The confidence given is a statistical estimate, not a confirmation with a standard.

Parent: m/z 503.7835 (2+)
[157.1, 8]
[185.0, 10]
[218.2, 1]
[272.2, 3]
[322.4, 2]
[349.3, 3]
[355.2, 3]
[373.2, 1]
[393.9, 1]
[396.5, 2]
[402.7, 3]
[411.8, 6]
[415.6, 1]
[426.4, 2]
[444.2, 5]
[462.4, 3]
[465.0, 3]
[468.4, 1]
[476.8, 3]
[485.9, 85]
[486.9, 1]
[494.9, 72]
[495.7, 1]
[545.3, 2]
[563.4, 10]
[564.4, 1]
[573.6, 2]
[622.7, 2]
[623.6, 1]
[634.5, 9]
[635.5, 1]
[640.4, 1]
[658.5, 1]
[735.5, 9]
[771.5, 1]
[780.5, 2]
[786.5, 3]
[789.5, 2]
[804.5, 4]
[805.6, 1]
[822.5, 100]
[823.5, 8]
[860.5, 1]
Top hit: AISTATIMAK (0.99)
Mods: none; Formula: C43H79N11O14S; Share of listed intensity explained: 67%; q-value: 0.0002; Observed mass: 1005.552 Da; Order not fixed by the main ion series: A1-I2
Labelled peaks:
218.2 → y2
349.3 → y3
462.4 → y4
563.4 → y5
634.5 → y6
735.5 → y7
822.5 → y8
411.8 → y8++
185.0 → b2
272.2 → b3
789.5 → b8
860.5 → b9
804.5 → y8-H2O
355.2 → b4-H2O
426.4 → b5-H2O
157.1 → a2
494.9 → precursor-H2O++
564.4 → y5 isotope
635.5 → y6 isotope
823.5 → y8 isotope

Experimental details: Enzyme used for proteolysis: trypsin. These are CID spectra acquired on LTQ Orbitrap Velos. Fragment m/z values are accurate only to about 0.5.